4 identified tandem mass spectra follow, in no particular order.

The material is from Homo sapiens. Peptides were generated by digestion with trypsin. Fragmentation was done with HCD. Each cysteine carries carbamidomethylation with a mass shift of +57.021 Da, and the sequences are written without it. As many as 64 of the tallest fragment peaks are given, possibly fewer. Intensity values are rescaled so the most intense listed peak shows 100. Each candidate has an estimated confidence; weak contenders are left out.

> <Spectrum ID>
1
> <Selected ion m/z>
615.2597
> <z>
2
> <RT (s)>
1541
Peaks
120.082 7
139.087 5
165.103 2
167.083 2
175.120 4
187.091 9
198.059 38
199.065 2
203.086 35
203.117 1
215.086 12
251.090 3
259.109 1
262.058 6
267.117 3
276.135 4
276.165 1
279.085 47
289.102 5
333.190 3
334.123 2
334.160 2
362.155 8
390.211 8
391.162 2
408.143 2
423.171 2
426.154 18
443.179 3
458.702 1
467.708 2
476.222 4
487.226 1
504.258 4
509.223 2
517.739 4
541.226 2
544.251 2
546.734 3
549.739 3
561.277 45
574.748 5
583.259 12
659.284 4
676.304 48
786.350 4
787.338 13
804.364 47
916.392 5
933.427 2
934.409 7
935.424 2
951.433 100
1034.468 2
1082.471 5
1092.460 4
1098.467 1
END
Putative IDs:
1) MM(+15.99)FQDGNGGTR, 95%
Modified residues: oxidation on M2
Protein: Choline transporter-like protein 5 (SLC44A5, Q8NCS7)
Fragment matches: y9 at 951.433, y7 at 676.304, y8 at 804.364, b2 at 279.085, y6 at 561.277, b3 at 426.154, y8-NH3 at 787.338, b2-CH4SO at 215.086, prec-CH4SO^2 at 583.259, y4 at 390.211, b3-CH4SO at 362.155, y9-NH3 at 934.409, immonium F at 120.082, y1 at 175.120, y9^2 at 476.222, y8-H2O at 786.350, y5 at 504.258, y10-CH4SO^2 at 517.739, y7-NH3 at 659.284, int. FQ at 276.135, a2 at 251.090, y10^2 at 549.739, y3 at 333.190, y10-CH4SO at 1034.468, int. FQD at 391.162, y9-H2O at 933.427, y6-NH3 at 544.251, y9-NH3^2 at 467.708, b3-H2O at 408.143, y10-NH3^2 at 541.226, int. M(+15.99)FQ at 423.171, y2 at 276.165, y5-NH3 at 487.226, y10 at 1098.467

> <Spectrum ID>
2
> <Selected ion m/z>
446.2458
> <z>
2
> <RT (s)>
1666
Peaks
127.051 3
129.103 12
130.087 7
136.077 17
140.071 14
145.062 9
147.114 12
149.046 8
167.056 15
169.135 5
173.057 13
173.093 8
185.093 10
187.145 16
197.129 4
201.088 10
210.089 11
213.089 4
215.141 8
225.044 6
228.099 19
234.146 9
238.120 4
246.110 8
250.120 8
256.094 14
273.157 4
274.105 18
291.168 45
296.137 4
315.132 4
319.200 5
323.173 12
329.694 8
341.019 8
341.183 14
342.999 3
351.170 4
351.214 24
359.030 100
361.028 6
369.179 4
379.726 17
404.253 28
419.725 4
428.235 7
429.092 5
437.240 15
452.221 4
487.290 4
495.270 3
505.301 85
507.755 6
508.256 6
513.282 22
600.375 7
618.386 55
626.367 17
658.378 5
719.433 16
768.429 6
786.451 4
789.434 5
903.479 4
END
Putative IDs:
1) N(+0.98)GTLTIGSK, 99%
Modified residues: deamidation on N1
Protein: Choline transporter-like protein 5 (SLC44A5, Q8NCS7)
Fragment matches: y5 at 505.301, y6 at 618.386, y3 at 291.168, y4 at 404.253, y7-H2O^2 at 351.214, b3 at 274.105, y8-H2O^2 at 379.726, int. TL-CO at 187.145, y7 at 719.433, prec-H2O^2 at 437.240, b3-H2O at 256.094, b2 at 173.057, y1-H2O at 129.103, y1 at 147.114, a2 at 145.062, y2 at 234.146, int. TL at 215.141, a3 at 246.110, y1-NH3 at 130.087, y6-H2O at 600.375, b4-H2O at 369.179, y3-H2O at 273.157, y5-H2O at 487.290, int. TL-H2O at 197.129

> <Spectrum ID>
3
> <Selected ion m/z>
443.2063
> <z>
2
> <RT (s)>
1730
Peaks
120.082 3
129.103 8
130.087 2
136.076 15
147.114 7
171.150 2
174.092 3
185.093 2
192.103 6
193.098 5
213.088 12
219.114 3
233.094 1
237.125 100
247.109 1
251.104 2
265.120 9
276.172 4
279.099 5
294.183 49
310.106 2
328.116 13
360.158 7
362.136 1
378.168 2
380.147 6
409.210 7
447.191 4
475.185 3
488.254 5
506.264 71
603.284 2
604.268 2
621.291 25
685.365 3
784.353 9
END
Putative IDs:
1) TYDPDFK, 99%
Modified residues: none
Protein: Choline transporter-like protein 5 (SLC44A5, Q8NCS7)
Fragment matches: a2 at 237.125, y4 at 506.264, y2 at 294.183, y5 at 621.291, immonium Y at 136.076, int. DPD at 328.116, int. DP at 213.088, b2 at 265.120, y6 at 784.353, y1-H2O at 129.103, y1 at 147.114, int. PDF at 360.158, y3 at 409.210, b3 at 380.147, int. YD at 279.099, y4-H2O at 488.254, y2-H2O at 276.172, int. DPDF at 475.185, immonium F at 120.082, int. DP-CO at 185.093, y1-NH3 at 130.087, y5-H2O at 603.284, y5-NH3 at 604.268, int. YD-CO at 251.104, b3-H2O at 362.136, b2-H2O at 247.109

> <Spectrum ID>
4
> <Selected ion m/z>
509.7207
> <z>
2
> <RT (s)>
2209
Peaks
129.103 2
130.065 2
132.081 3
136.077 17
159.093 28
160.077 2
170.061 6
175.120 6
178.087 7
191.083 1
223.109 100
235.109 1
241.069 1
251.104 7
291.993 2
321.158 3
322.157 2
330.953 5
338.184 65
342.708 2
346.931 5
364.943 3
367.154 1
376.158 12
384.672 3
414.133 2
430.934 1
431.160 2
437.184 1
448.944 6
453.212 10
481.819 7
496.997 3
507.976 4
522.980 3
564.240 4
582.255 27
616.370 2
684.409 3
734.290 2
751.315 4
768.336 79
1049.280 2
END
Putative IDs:
1) SYWEDYR, 98%
Modified residues: none
Protein: Choline transporter-like protein 5 (SLC44A5, Q8NCS7)
Fragment matches: a2 at 223.109, y5 at 768.336, y2 at 338.184, immonium W at 159.093, y4 at 582.255, immonium Y at 136.077, y5-NH3^2 at 376.158, y3 at 453.212, b2 at 251.104, y1 at 175.120, y5-NH3 at 751.315, y4-H2O at 564.240, y2-NH3 at 321.158, y5^2 at 384.672, int. WED at 431.160, b3 at 437.184